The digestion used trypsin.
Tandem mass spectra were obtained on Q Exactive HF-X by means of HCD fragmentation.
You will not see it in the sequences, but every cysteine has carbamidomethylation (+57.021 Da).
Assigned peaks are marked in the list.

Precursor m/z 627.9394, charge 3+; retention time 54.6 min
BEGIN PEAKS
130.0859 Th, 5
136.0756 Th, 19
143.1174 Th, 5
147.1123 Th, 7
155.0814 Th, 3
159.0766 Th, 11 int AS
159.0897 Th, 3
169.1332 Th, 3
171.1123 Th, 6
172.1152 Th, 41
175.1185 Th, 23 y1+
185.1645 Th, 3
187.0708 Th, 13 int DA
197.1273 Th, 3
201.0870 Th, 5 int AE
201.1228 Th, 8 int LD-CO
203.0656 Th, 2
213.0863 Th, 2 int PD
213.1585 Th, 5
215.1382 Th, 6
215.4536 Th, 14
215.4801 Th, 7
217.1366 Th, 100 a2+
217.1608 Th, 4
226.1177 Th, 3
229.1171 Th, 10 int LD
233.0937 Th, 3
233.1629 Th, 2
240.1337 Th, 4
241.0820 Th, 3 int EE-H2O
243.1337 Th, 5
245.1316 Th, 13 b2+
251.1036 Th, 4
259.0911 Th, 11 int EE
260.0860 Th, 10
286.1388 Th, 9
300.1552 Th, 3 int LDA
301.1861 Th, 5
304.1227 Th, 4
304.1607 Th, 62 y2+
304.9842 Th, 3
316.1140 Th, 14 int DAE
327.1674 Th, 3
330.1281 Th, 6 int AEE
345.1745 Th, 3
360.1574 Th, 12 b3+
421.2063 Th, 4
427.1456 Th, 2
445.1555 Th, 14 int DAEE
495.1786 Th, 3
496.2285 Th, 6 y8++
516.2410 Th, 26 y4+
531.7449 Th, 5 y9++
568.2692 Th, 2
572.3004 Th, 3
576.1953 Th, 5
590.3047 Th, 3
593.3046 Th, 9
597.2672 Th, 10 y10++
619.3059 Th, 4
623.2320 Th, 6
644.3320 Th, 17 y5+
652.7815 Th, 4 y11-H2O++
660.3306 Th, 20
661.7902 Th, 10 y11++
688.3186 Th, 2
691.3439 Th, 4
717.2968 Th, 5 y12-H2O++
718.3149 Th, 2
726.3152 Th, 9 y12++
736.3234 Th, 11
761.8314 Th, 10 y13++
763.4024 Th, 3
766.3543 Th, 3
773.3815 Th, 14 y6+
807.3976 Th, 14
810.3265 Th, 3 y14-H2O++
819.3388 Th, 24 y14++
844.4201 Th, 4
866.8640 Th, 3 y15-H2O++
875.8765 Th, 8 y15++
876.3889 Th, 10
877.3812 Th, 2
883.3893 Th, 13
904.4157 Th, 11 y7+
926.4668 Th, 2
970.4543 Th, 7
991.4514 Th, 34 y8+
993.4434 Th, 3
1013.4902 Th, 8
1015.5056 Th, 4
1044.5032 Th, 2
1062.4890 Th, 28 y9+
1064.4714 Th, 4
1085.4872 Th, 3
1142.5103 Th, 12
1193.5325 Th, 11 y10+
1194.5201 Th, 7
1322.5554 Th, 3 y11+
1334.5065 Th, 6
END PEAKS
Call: MLDAEEMASMEKPDER
Match confidence: very strong, 99%
Modifications: none; Calculated monoisotopic mass: 1880.7954 Da; Mass error: +0.5 ppm; Share of listed intensity explained: 59%; Cleavages seen: 14 of 15; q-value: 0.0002; Precursor neutral mass: 1880.796 Da; Residues the ladder does not order: P13-D14